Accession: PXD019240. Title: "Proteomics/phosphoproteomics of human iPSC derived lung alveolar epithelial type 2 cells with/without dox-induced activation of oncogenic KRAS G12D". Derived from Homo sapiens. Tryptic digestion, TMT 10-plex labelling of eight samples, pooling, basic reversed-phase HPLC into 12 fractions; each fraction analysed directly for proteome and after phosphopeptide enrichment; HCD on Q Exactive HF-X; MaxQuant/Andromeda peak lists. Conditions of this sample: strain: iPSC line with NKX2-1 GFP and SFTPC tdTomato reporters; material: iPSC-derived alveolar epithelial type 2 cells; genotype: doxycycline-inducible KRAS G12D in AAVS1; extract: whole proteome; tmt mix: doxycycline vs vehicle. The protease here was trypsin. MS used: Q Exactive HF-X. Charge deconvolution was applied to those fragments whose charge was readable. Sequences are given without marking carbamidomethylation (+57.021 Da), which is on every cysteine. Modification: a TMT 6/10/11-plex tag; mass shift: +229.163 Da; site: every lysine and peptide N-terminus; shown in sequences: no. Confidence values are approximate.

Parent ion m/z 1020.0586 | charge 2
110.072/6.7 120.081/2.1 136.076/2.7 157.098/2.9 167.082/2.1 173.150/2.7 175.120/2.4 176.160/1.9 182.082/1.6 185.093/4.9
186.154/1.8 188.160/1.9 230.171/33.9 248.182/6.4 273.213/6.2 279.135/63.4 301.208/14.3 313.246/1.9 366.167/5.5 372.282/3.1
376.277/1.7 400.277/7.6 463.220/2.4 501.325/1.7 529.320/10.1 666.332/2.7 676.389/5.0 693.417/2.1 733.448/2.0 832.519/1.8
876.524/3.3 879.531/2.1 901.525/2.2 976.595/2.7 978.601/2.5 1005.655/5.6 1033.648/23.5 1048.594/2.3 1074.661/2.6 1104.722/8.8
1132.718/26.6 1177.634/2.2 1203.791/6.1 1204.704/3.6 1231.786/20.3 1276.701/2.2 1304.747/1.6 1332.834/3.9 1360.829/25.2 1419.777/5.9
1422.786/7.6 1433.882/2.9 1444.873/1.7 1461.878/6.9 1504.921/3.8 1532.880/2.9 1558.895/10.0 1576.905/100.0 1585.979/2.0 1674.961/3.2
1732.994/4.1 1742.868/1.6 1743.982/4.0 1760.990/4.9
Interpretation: AVEFKVVETDPSPY (prob. 99%)
Monoisotopic mass: 2038.1029 Da; Explained intensity: 82%; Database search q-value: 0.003; From protein: Transitional endoplasmic reticulum ATPase (VCP, P55072); Protein positions: 160-173; Species: Homo sapiens; Measured neutral mass: 2038.103 Da
Assignments: 120.08 (immonium F) | 136.08 (immonium Y) | 157.10 (internal-PS-CO) | 167.08 (internal-PS-H2O) | 182.08 (y1) | 185.09 (internal-PS) | 230.17 (whole tag) | 273.21 (a1) | 279.14 (y2) | 301.21 (b1) | 366.17 (y3) | 372.28 (a2) | 400.28 (b2) | 463.22 (y4) | 501.33 (a3) | 529.32 (b3) | 676.39 (b4) | 733.45 (internal-VEFK) | 1005.66 (a5) | 1033.65 (b5) | 1104.72 (a6) | 1132.72 (b6) | 1203.79 (a7) | 1231.79 (b7) | 1332.83 (a8) | 1360.83 (b8) | 1433.88 (a9) | 1461.88 (b9) | 1558.90 (b10-H2O) | 1576.91 (b10) | 1732.99 (a12) | 1760.99 (b12)